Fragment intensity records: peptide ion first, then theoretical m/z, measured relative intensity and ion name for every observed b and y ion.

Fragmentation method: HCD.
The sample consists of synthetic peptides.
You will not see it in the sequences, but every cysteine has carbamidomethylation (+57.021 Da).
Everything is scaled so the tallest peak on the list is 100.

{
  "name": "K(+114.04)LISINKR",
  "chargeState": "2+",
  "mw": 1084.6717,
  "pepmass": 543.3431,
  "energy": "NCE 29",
  "ions": [[730.457, 100, "y6"], [617.373, 69, "y5"], [356.229, 29, "b2"], [469.313, 29, "b3"], [843.541, 27, "y7"], [175.119, 18, "y1"], [417.257, 13, "y3"], [530.341, 8, "y4"], [303.214, 4, "y2"], [911.567, 4, "b7"], [422.274, 3, "y7^2"], [556.345, 3, "b4"], [669.429, 3, "b5"], [365.732, 2, "y6^2"]]
}

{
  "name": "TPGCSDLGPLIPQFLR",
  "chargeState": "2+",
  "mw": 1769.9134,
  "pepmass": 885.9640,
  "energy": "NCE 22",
  "ions": [[660.383, 100, "y5"], [1111.545, 49, "b11"], [1040.625, 27, "y9"], [983.604, 18, "y8"], [731.303, 15, "b7"], [835.440, 12, "y15^2"], [788.324, 11, "b8"], [618.219, 8, "b6"], [773.467, 7, "y6"], [786.914, 7, "y14^2"], [416.160, 6, "b4"], [998.461, 6, "b10"], [1153.709, 6, "y10"], [1355.768, 6, "y12"], [175.119, 5, "y1"], [503.192, 3, "b5"], [1268.736, 3, "y11"], [199.108, 2, "b2"], [288.203, 2, "y2"], [758.403, 2, "y13^2"], [1572.820, 2, "y14"], [1596.809, 2, "b15"], [435.271, 1, "y3"], [1336.657, 1, "b13"]]
}

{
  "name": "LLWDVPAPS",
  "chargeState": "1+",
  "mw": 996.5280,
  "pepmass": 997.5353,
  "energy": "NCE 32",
  "ions": [[203.103, 100, "y2"], [528.282, 32, "b4"], [371.193, 30, "y4"], [227.175, 18, "b2"], [627.350, 9, "b5"], [274.140, 5, "y3"], [413.255, 5, "b3"], [470.261, 3, "y5"], [795.440, 2, "b7"]]
}

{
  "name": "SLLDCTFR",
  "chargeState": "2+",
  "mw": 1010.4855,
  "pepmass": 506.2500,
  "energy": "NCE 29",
  "ions": [[811.377, 100, "y6"], [698.293, 66, "y5"], [201.123, 41, "b2"], [583.266, 29, "y4"], [406.192, 11, "y6^2"], [423.235, 6, "y3"], [175.119, 3, "y1"], [314.207, 3, "b3"], [322.187, 3, "y2"], [292.136, 2, "y4^2"], [462.734, 2, "y7^2"]]
}

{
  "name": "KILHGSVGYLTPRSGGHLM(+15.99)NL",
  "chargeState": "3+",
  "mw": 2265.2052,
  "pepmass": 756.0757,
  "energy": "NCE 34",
  "ions": [[880.981, 100, "b17^2"], [812.452, 85, "b16^2"], [492.329, 55, "b4"], [393.180, 40, "y3"], [355.270, 35, "b3"], [246.145, 27, "y2"], [859.438, 24, "y16^2"], [242.186, 22, "b2"], [955.536, 22, "b9"], [478.272, 20, "b9^2"], [792.473, 16, "b8"], [937.523, 15, "b18^2"], [956.478, 15, "y18^2"], [534.814, 13, "b10^2"], [1097.552, 13, "y10"], [585.338, 11, "b11^2"], [887.949, 11, "y17^2"], [132.102, 9, "y1"], [549.280, 7, "y10^2"], [549.351, 7, "b5"], [396.740, 5, "b8^2"], [506.264, 5, "y4"], [636.383, 5, "b6"], [711.914, 5, "b13^2"], [737.877, 5, "y13^2"], [368.229, 4, "b7^2"]]
}

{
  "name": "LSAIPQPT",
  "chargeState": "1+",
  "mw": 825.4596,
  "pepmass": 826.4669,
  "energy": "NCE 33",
  "ions": [[217.118, 100, "y2"], [442.230, 50, "y4"], [272.160, 18, "b3"], [385.245, 8, "b4"], [555.314, 7, "y5"], [201.123, 3, "b2"], [482.297, 3, "b5"], [610.356, 3, "b6"], [120.066, 2, "y1"], [345.177, 2, "y3"]]
}

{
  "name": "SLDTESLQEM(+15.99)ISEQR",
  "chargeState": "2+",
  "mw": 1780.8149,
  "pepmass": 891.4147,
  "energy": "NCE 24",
  "ions": [[1036.473, 100, "y8"], [1236.589, 99, "y10"], [519.252, 87, "y4"], [908.414, 61, "y7"], [1149.557, 37, "y9"], [779.372, 33, "y6"], [303.178, 29, "y2"], [1365.631, 28, "y11"], [432.220, 26, "y3"], [546.241, 26, "b5"], [417.198, 25, "b4"], [632.336, 25, "y5"], [316.150, 24, "b3"], [733.843, 19, "y12^2"], [175.119, 16, "y1"], [874.415, 16, "b8"], [201.123, 15, "b2"], [633.273, 15, "b6"], [1263.577, 15, "b11"], [746.357, 13, "b7"], [791.357, 12, "y13^2"], [1003.458, 9, "b9"], [1466.679, 8, "y12"], [1581.706, 7, "y13"], [618.798, 6, "y10^2"], [1350.609, 6, "b12"]]
}

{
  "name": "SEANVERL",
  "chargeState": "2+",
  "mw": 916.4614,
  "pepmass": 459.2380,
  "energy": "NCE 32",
  "ions": [[701.394, 100, "y6"], [217.082, 51, "b2"], [630.357, 39, "y5"], [417.246, 23, "y3"], [516.314, 22, "y4"], [288.203, 12, "y2"], [288.119, 6, "b3"], [830.437, 3, "y7"], [402.162, 2, "b4"], [501.230, 1, "b5"]]
}

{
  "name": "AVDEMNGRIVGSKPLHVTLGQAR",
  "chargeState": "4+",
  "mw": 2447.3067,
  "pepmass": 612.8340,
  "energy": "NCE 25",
  "ions": [[760.074, 100, "y21^3"], [171.113, 11, "b2"], [678.718, 10, "y19^3"], [721.732, 9, "y20^3"], [635.038, 5, "y18^3"], [645.368, 5, "y6"], [682.394, 5, "y13^2"], [286.140, 3, "b3"], [731.928, 3, "y14^2"], [784.417, 3, "b15^2"], [793.097, 3, "y22^3"], [415.182, 1, "b4"], [431.236, 1, "y4"], [544.320, 1, "y5"], [546.320, 1, "y10^2"], [744.436, 1, "y7"]]
}

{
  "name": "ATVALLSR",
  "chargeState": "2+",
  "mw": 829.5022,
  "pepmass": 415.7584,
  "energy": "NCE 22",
  "ions": [[559.356, 100, "y5"], [658.425, 66, "y6"], [488.319, 54, "y4"], [173.092, 31, "b2"], [375.235, 31, "y3"], [329.716, 24, "y6^2"], [343.198, 13, "b4"], [262.151, 12, "y2"], [272.160, 11, "b3"], [380.240, 5, "y7^2"], [456.282, 4, "b5"], [175.119, 3, "y1"], [244.663, 2, "y4^2"], [759.472, 2, "y7"]]
}

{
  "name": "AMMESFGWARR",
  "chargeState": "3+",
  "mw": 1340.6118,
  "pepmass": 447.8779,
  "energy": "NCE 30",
  "ions": [[570.274, 100, "y9^2"], [504.754, 27, "y8^2"], [440.233, 18, "y7^2"], [635.795, 13, "y10^2"], [203.085, 7, "b2"], [175.119, 6, "y1"], [396.717, 2, "y6^2"]]
}